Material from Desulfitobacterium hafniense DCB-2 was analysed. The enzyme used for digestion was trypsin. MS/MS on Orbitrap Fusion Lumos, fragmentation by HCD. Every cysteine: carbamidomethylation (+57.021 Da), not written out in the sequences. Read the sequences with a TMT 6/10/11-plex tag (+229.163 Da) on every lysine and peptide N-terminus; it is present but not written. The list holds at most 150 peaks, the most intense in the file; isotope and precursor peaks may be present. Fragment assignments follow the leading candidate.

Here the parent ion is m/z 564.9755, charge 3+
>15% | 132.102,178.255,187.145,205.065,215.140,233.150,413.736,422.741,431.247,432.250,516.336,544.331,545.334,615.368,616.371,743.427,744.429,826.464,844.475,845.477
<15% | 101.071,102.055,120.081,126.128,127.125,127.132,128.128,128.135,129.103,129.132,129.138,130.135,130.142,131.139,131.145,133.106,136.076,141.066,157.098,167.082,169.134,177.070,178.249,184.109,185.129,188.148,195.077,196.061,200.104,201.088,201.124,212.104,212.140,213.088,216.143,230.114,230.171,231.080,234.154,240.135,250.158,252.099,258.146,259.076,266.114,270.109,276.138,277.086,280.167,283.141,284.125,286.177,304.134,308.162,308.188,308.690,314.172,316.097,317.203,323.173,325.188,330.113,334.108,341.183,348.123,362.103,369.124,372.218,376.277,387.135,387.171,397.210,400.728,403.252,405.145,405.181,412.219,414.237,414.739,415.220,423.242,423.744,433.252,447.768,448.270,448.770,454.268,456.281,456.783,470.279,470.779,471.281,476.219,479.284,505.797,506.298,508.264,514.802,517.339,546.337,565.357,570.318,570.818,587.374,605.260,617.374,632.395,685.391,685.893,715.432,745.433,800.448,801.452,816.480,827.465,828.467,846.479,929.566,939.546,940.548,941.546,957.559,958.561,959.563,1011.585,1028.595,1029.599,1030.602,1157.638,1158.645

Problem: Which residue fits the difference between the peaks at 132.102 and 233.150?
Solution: Peak-to-peak difference 101.048; matches threonine (T), residue mass 101.048.

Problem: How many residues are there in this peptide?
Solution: 14 residues in total.

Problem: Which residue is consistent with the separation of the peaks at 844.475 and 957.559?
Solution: Spacing 113.084 -> leucine or isoleucine (L/I), residue mass 113.084.

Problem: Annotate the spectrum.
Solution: y1 (132.102) | y2 (233.150) | b1 (317.203) | b2 (431.247) | b3 (544.331) | b4 (615.368) | b5 (743.427) | b6 (844.475) | b7 (957.559) | b8 (1028.595) | b9 (1157.638) | y2-18 (215.140) | b6-18 (826.464) | b7-18 (939.546) | a2 (403.252) | a3 (516.336) | a4 (587.374) | a5 (715.432) | a6 (816.480) | a7 (929.566) | internal GV-28 (129.103) | internal GV (157.098) | internal M[Oxidation]G-28 (177.070) | internal IA (185.129) | internal AQ (200.104) | internal AE (201.088) | internal VT (201.124) | internal M[Oxidation]G (205.065) | internal QT-18 (212.104) | internal QT (230.114) | internal GVT-18 (240.135) | internal GVT (258.146) | internal EM[Oxidation]-18 (259.076) | internal EM[Oxidation] (277.086) | internal TLA (286.177) | internal M[Oxidation]GV (304.134) | internal LAE (314.172) | internal EM[Oxidation]G-18 (316.097) | internal AEM[Oxidation]-18 (330.113) | internal EM[Oxidation]G (334.108) | internal AEM[Oxidation] (348.123) | internal AEM[Oxidation]G (405.145) | internal M[Oxidation]GVT (405.181) | internal IAQT (414.237) | internal TLAE (415.220) | immonium Q (101.071) | immonium E (102.055) | cleaved tag (230.171) | reporter (126.128) | reporter (127.125) | reporter (127.132) | reporter (128.128) | reporter (128.135) | reporter (129.132) | reporter (129.138) | reporter (130.135) | reporter (130.142) | reporter (131.139) | reporter (131.145) | y1 iso1 (133.106) | y2-18 iso1 (216.143) | y2 iso1 (234.154) | b2 iso1 (432.250) | b2 iso2 (433.252) | a3 iso1 (517.339) | b3 iso1 (545.334) | b3 iso2 (546.337) | b4 iso1 (616.371) | b4 iso2 (617.374) | b5 iso1 (744.429) | b5 iso2 (745.433) | b6-18 iso1 (827.465) | b6-18 iso2 (828.467) | b6 iso1 (845.477) | b6 iso2 (846.479) | b7-18 iso1 (940.548) | b7-18 iso2 (941.546) | b7 iso1 (958.561) | b7 iso2 (959.563) | b8 iso1 (1029.599) | b8 iso2 (1030.602) | b9 iso1 (1158.645)

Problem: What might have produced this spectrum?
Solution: {"SNIAQTLAEM[Oxidation]GVTL": "99%"}

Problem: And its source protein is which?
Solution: Dinitrogenase iron-molybdenum cofactor biosynthesis protein (Dhaf_0222, B8G0M1), residues 50 to 63.

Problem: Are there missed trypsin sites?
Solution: None.

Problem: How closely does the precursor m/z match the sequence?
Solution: Calculated m/z 564.9728 implies an error of +4.7 ppm.